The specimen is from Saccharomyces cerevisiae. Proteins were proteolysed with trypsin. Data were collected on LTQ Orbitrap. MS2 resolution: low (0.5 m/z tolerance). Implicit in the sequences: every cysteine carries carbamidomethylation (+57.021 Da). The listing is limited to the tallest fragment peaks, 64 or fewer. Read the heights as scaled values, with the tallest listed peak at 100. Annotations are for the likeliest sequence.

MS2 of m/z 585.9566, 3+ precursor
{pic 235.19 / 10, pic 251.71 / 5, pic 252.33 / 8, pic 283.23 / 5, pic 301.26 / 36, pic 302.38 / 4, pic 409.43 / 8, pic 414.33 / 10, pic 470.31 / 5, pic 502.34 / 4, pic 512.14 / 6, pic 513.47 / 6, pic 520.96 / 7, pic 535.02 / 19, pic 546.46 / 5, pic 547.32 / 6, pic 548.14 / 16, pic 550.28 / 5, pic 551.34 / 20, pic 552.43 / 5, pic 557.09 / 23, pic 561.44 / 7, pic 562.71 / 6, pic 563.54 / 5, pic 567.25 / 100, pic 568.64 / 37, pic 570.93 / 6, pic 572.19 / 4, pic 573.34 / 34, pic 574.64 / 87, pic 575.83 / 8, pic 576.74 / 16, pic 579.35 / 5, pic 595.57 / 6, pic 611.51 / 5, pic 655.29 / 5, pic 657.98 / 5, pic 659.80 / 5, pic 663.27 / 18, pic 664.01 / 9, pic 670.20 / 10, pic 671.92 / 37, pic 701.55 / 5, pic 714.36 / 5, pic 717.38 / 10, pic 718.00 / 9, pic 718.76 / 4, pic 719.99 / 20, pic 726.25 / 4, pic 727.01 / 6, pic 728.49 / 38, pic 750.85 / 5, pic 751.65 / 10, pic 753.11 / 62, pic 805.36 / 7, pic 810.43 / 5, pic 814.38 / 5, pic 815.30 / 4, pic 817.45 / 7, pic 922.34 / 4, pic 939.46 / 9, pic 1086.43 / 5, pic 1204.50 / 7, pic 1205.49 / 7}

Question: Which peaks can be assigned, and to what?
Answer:
557.09  y5
670.20  y6
817.45  y7
409.43  y7^2+
717.38  y12^2+
548.14  y14^3+
567.25  b5
810.43  b7
939.46  b8
470.31  b8^2+
1086.43  b9
753.11  y13^2+ or b6

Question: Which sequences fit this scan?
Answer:
1. NHADEWGEFLHIPGK[Label:13C(6)] - 99%

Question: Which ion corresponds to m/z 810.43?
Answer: The ion observed at m/z 810.43 is b7. It represents the first 7 residues (NHADEWG), charge 1+.

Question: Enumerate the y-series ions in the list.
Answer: y5, y6, y7, y12 and y14.